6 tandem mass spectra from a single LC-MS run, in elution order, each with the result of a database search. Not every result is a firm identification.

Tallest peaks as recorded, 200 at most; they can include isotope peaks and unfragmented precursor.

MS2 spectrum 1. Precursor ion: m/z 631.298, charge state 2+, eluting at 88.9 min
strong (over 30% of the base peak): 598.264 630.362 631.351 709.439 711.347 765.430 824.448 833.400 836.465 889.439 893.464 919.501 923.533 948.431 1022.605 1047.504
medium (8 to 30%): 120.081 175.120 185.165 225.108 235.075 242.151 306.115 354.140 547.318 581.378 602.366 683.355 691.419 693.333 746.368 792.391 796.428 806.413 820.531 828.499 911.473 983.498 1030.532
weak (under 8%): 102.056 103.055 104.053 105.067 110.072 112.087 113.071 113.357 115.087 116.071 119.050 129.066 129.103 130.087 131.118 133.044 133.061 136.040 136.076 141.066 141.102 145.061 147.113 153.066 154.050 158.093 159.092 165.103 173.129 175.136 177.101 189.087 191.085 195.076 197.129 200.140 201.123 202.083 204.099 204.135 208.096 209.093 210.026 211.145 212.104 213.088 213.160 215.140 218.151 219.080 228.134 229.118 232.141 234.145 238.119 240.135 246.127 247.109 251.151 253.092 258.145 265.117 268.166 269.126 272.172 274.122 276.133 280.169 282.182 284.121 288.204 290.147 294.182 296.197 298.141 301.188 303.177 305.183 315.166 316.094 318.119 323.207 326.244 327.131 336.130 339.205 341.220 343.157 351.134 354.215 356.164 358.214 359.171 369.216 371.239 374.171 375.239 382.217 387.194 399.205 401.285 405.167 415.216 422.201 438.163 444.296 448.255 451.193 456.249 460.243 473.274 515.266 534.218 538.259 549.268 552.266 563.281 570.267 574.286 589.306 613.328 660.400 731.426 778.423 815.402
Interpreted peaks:
102.056: imm E
104.053: imm M
110.072: imm H
120.081: imm F
133.061: y1
204.099: y2
336.130: b3-H2O
351.134: y3
354.140: b3
358.214: internal-PFL
374.171: internal-EPF
438.163: y4
451.193: b4
534.218: y5-NH3
570.267: a5
598.264: b5
683.355: a6
693.333: b6-H2O
711.347: b6
806.413: b7-H2O
893.464: b8-H2O
911.473: b8
Sequence: HSEPFLLSM[Oxidation]AN
Confidence: confident
Matched intensity: 20%
Cleavage: one end was not made by the enzyme

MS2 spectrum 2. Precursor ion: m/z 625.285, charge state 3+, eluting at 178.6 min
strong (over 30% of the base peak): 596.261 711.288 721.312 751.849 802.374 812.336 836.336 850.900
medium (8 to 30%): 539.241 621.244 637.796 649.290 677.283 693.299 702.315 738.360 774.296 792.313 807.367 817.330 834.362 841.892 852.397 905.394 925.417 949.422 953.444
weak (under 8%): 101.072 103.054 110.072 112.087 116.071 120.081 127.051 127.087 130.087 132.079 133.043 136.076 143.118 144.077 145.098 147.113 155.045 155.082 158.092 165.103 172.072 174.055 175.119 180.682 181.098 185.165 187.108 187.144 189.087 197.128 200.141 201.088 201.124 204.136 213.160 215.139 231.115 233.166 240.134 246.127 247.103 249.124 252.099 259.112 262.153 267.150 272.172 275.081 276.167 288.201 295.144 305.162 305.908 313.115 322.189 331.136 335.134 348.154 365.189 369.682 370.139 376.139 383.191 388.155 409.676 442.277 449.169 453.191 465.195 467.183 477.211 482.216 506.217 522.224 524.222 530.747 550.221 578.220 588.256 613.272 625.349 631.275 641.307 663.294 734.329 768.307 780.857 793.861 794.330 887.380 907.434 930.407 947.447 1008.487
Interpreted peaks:
112.087: imm R-NH3
120.081: imm F
133.043: imm C(cam)
144.077: a2
155.045: b2-NH3
158.092: y1-NH3
172.072: b2
175.119: y1
187.144: internal-LT-CO
197.128: internal-LT-H2O
201.124: internal-TV
215.139: internal-LT
252.099: b3-NH3
275.081: internal-GGC[Carbamidomethyl]
305.162: y2-NH3
322.189: y2
453.191: internal-TVE[Cation:Al]V
465.195: y3-NH3
482.216: y3
539.241: y4
596.261: y5
711.288: y6
721.312: b7
794.330: y7-H2O
812.336: y7
836.336: b8
925.417: y8
949.422: b9
Sequence: GNPTVEVDLLTDGGC[Carbamidomethyl]FR with an aluminium ion in place of three protons (+23.958 Da); the site is not settled
Confidence: probable

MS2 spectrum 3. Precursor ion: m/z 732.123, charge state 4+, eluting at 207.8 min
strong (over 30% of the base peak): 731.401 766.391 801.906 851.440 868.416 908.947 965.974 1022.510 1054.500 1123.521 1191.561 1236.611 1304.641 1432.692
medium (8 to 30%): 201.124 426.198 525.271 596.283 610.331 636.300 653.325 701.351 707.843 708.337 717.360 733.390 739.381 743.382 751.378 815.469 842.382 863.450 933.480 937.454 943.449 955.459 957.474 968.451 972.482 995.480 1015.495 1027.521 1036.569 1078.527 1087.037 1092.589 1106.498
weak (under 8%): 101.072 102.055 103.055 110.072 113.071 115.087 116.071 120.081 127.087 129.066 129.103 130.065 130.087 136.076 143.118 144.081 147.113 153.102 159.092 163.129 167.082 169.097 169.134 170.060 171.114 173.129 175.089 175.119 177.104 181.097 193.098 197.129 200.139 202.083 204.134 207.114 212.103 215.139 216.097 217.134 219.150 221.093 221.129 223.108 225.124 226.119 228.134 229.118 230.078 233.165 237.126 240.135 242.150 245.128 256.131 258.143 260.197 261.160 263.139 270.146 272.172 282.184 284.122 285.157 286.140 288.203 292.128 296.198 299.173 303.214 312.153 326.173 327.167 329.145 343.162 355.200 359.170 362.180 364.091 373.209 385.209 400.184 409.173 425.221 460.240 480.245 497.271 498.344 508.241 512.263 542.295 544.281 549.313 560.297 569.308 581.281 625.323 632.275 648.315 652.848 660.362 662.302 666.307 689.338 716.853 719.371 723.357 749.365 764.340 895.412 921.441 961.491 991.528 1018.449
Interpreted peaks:
101.072: imm Q
102.055: imm E
110.072: imm H
136.076: imm Y
143.118: internal-VA-CO
159.092: imm W
169.134: internal-PV-CO
171.114: internal-VA
175.119: y1
193.098: internal-GY-CO
197.129: internal-PV
200.139: internal-VQ-CO
201.124: a2
202.083: internal-DN-CO
221.093: internal-GY
228.134: internal-VQ
229.118: b2
230.078: internal-DN
242.150: internal-QL
286.140: internal-DVA
299.173: internal-AVQ
303.214: y2
312.153: internal-PVD
326.173: b3
329.145: internal-VDN
343.162: internal-LND
385.209: internal-DVAV
400.184: internal-NDVA
426.198: y7-NH3^2
525.271: internal-PVDNV
596.283: y9^2
610.331: y5
636.300: b6-H2O
653.325: internal-PVDNVQ
707.843: y11-H2O^2
708.337: y11-NH3^2
716.853: y11^2
717.360: y11^2+i
739.381: y6
766.391: y12^2
801.906: y13^2
851.440: y14^2
868.416: y7
908.947: y15^2
965.974: y16^2
1022.510: y17^2
1054.500: y8
1191.561: y9
1304.641: y10
1432.692: y11
Sequence: DIPVDNVQLNDVAVQLHWEEGYSKR as its M+1 isotope
Confidence: probable
Matched intensity: 55%

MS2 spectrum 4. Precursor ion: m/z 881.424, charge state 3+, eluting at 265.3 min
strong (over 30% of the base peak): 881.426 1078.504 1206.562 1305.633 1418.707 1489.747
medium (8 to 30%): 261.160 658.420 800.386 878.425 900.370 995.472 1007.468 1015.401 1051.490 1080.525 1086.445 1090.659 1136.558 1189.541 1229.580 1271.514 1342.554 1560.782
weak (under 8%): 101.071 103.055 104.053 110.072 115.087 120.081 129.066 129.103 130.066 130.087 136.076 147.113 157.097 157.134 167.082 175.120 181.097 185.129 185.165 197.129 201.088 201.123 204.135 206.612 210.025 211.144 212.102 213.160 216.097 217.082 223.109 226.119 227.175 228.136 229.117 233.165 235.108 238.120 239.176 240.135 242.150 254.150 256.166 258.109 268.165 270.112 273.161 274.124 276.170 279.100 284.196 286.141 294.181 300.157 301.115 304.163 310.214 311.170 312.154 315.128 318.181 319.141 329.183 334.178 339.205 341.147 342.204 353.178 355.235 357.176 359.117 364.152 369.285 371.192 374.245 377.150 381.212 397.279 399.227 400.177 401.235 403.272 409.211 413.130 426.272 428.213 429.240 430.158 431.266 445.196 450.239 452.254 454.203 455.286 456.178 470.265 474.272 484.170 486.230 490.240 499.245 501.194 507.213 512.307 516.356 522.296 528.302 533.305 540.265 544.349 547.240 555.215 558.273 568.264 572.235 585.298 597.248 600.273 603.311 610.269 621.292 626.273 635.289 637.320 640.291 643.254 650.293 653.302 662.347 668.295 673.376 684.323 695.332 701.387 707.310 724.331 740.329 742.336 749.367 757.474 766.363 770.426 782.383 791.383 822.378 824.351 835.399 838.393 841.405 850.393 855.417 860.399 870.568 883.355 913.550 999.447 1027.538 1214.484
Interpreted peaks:
101.071: imm Q
120.081: imm F
129.103: y1-H2O
130.087: y1-NH3
136.076: imm Y
147.113: y1
157.134: a2
185.129: b2
242.150: internal-VAA
256.166: b3
258.109: internal-AAD
276.170: y2-H2O
286.141: internal-ADV
294.181: y2
329.183: internal-VAAS
353.178: b4-H2O
357.176: internal-AADV
364.152: internal-SEF
371.192: b4
409.211: y3
452.254: b5-H2O
470.265: b5
507.213: internal-YDLD
522.296: y4
637.320: y5
640.291: y10^2
782.383: y6-H2O
800.386: y6
881.426: precursor^3
1007.468: y16-NH3^2
1027.538: y8
1051.490: y17^2
1078.504: y18-NH3^2
1136.558: y19^2
1229.580: y21^2
Sequence: IAADVAASEFFLQDDKVYDLDFK and a sodium ion in place of a proton (+21.982 Da), position not fixed by the fragments
Confidence: probable

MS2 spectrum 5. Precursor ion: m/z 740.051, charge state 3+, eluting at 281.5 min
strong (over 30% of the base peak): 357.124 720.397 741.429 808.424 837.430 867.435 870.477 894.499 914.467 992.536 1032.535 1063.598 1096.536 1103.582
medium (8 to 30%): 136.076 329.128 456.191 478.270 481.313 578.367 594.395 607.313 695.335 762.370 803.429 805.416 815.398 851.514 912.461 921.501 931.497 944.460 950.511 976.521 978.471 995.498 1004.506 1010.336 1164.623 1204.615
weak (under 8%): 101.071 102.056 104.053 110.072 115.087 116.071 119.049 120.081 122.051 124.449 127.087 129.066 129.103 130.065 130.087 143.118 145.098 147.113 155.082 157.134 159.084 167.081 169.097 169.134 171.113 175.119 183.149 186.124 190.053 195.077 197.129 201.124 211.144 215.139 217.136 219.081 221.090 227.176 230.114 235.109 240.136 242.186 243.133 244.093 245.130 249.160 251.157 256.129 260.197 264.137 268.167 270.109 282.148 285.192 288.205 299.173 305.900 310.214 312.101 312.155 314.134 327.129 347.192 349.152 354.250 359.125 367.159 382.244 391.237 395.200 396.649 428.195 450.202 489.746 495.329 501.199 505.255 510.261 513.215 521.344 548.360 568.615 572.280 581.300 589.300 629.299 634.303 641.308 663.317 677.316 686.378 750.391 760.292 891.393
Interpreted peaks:
101.071: imm Q
102.056: imm E
104.053: imm M
129.103: y1-H2O
130.087: y1-NH3
147.113: y1
242.186: y2-H2O
260.197: y2
285.192: internal-VGK
310.214: internal-PVI
312.155: b6-H2O^2
329.128: a3
357.124: b3
382.244: internal-VGKP
391.237: y3
428.195: a4
456.191: b4
478.270: y4
513.215: b5
589.300: y5-H2O
607.313: y5
641.308: b6
720.397: y6
803.429: y7-CH4SO
837.430: b8
867.435: y7
914.467: b17^2
931.497: y8-CH4SO
950.511: b9
978.471: y8-NH3
995.498: y8
1032.535: y9-CH4SO
1096.536: y9
1103.582: y10-CH4SO
Sequence: C[Carbamidomethyl]N[Ammonia-loss]VVGKPVITATQM[Oxidation]LESMIK
Confidence: likely

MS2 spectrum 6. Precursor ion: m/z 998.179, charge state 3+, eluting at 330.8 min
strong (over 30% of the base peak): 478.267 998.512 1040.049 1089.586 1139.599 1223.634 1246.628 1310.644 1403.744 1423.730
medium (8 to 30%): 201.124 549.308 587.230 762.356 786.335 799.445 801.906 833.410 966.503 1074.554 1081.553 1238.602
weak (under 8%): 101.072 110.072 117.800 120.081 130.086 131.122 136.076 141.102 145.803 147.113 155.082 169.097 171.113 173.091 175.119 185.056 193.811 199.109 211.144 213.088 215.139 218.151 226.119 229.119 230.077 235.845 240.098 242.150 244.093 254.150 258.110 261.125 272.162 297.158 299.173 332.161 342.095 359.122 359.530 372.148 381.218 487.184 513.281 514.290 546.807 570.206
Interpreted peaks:
101.072: imm Q
110.072: imm H
130.086: y1-NH3
136.076: imm Y
141.102: internal-AP-CO
147.113: y1
155.082: internal-AT-H2O
169.097: internal-AP
171.113: internal-VA
173.091: internal-AT
201.124: a2
215.139: internal-TI
218.151: y2
229.119: b2
230.077: internal-DN
240.098: internal-EQ-H2O
242.150: internal-QL
244.093: internal-NE
254.150: internal-VAT-H2O
258.110: internal-EQ
261.125: internal-PY
272.162: internal-VAT
332.161: internal-APY
359.122: internal-DNE
381.218: y3
478.267: y4
549.308: y5
570.206: b5-NH3
587.230: b5
799.445: y7
1040.049: y19^2
1089.586: y20^2
1223.634: y11
1310.644: y12
1423.730: y13
Sequence: DIDNEQVVATIEQLISSHEAHIAPYAK as its M+1 isotope
Confidence: confident
Matched intensity: 59%

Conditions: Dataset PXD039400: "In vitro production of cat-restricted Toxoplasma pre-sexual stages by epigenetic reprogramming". Species in the dataset: Homo sapiens and Toxoplasma gondii RH. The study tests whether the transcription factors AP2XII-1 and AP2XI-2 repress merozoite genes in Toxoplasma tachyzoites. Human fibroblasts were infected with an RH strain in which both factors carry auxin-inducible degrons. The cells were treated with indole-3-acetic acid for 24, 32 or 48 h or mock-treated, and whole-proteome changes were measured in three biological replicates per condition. Conditions of this sample: strain: RH AP2XII-1 mAID / AP2XI-2 mAID; material: infected human foreskin fibroblast cells; genotype: AP2XII-1 and AP2XI-2 conditional double knockdown (auxin-inducible degron); treatment: indole-3-acetic acid (AP2 depletion); time: 48 h; medium: DMEM with 10% fetal bovine serum. Proteins were proteolysed with trypsin. The data come from Q Exactive HF.